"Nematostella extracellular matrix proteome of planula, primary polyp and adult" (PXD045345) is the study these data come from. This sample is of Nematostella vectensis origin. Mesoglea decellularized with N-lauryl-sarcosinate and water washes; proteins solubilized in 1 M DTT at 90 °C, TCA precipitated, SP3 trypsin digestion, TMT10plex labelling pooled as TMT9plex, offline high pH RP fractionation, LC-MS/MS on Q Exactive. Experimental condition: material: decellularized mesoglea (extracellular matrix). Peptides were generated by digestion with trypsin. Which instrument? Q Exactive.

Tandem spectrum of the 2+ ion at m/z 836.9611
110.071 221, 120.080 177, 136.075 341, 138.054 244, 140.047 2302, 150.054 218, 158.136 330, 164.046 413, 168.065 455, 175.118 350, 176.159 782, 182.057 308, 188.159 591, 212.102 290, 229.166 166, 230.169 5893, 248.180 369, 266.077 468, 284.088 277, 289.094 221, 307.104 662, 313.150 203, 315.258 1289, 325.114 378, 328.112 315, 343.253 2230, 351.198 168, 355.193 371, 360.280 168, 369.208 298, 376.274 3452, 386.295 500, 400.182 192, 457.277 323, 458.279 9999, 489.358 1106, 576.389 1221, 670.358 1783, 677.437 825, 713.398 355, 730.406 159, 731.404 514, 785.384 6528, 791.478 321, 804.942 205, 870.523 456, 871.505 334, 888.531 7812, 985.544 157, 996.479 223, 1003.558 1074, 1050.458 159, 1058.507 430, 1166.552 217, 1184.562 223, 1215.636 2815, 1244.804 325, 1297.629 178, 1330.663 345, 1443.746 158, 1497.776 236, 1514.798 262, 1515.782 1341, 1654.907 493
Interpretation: [+229.1629]-LDPDDPNTSIK[+229.1629]
Conf.: confident
Mods: a TMT 6/10/11-plex tag on the N-terminus and a TMT 6/10/11-plex tag on K11
Formula: C67[13C]8H123N15[15N]2O25
Calculated monoisotopic mass: 1671.9085 Da
Precursor error: -0.5 ppm
Backbone bonds with an ion: 9 of 10
Measured neutral mass: 1671.908 Da
Order not shown by the fragments: P3-D4
Annotation:
212.102,internal-PN
230.169,tag ion
313.150,internal-PNT
315.258,a1
328.112,internal-DPD
343.253,b1
376.274,y1
400.182,internal-PNTS
458.279,b2
489.358,y2
576.389,y3
670.358,b4
677.437,y4
785.384,b5
791.478,y5
870.523,y6-H2O
871.505,y6-NH3
888.531,y6
985.544,y7-H2O
996.479,b7
1003.558,y7
1166.552,b9-H2O
1184.562,b9
1215.636,y9
1330.663,y10